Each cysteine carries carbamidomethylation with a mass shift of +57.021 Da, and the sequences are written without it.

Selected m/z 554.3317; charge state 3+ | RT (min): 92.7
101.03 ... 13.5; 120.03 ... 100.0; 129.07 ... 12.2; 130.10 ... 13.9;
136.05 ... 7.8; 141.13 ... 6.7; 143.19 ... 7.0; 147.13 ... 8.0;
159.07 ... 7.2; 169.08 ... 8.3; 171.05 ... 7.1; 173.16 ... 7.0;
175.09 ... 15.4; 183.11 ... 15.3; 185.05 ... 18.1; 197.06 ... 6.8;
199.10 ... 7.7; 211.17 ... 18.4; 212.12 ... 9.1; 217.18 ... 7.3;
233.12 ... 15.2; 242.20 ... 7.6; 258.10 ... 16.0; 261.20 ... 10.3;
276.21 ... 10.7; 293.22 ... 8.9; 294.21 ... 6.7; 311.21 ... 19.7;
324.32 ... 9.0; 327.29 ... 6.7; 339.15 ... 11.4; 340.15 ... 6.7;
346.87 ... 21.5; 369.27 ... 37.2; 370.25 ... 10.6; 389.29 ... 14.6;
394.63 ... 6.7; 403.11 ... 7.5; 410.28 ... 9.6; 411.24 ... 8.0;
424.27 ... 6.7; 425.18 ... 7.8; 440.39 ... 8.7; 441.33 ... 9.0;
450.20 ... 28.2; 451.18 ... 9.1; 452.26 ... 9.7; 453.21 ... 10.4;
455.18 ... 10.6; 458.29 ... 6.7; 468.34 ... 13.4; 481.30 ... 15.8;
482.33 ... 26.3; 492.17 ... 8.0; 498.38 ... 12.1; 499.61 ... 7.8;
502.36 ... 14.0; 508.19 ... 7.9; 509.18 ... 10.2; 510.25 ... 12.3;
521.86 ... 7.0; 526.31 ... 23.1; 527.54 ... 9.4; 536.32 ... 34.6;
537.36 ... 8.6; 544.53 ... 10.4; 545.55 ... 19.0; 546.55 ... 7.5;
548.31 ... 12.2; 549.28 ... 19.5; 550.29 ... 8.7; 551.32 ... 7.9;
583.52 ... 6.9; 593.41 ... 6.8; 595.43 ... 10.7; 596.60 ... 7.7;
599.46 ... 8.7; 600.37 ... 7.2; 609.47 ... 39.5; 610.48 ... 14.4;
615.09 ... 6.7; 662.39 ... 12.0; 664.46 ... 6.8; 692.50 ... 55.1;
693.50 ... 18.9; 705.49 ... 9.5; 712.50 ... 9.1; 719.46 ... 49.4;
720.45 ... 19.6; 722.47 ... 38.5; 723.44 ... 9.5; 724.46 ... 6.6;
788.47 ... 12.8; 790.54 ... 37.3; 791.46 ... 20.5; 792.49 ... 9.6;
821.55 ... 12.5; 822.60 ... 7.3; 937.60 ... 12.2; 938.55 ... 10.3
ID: FIQLPIQEPLLPPR (high, 99%)
Modified residues: none; Monoisotopic mass: 1659.9712 Da; Mass error: +1.2 ppm; Bond coverage: 11 of 13; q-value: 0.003; Protein match: SWIRM domain-containing protein (TGME49_286920, S8FBF5); Species: Toxoplasma gondii; Order not shown by the fragments: F1-I2
Fragment assignments:
ion	m/z
y1	175.09
y3	369.27
y4	482.33
y5	595.43
y6	692.50
y7	821.55
b2	261.20
b3	389.29
b4	502.36
b5	599.46
b6	712.50
a2	233.12
immonium F	120.03
y3 isotope	370.25
y6 isotope	693.50

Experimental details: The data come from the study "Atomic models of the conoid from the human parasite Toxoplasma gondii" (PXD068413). Organism: Toxoplasma gondii. Isolated conoid preparation run on 12% Bis-Tris SDS-PAGE, lanes cut into three sections and pooled, in-gel trypsin digestion; 2 h gradient on C18 CSH nanocolumn, Orbitrap Eclipse OT-IT-HCD. Proteolytic enzyme: trypsin. These spectra were measured on Orbitrap Eclipse. The fragment scans are low resolution (about ±0.5 m/z).